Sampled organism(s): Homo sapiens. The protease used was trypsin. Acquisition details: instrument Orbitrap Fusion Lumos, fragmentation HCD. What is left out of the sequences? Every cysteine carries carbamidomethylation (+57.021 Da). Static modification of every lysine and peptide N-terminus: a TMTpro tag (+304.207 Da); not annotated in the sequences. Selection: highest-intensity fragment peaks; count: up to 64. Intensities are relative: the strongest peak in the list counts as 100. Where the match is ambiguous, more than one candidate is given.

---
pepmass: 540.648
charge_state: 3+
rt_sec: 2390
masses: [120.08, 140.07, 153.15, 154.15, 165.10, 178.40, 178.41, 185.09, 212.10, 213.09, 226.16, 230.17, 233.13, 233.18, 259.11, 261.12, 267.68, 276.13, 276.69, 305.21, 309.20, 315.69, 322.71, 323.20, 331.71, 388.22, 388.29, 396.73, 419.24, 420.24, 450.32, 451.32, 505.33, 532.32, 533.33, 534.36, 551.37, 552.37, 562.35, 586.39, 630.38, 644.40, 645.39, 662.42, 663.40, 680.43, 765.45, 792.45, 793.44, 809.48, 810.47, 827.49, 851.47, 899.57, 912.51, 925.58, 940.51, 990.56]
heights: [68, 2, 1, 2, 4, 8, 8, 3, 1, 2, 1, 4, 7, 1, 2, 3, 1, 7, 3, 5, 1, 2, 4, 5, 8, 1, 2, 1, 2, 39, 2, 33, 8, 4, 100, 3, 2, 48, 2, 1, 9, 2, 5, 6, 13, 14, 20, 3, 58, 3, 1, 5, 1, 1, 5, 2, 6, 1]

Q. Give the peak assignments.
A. y1 +K 451.32, y1(2+) 226.16, y2 +T 552.37, y2(2+) 276.69, y3 +Q 680.43, y4 +F 827.49, y5 +Y 990.56, b1 +D 420.24, b2 +I 533.33, b3 +P 630.38, b4 +Y 793.44, b5 +F 940.51, y2-18 534.36, y2-18(2+) 267.68, y3-18 662.42, y3-17 663.40, y3-18(2+) 331.71, y4-18 809.48, y4-17 810.47, a2 505.33, a4 765.45, a5 912.51, int(PY-28) 233.13, int(PY) 261.12, int(FQ) 276.13, immonium F 120.08, whole tag 305.21

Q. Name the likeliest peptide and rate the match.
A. DIPYFQTK - confident, 99%

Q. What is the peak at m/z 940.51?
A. At m/z 940.51: b5, corresponding to the first 5 residues (DIPYF), charge 1+.

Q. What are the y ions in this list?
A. y1, y2, y3, y4 and y5.

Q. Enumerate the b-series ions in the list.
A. b1, b2, b3, b4 and b5.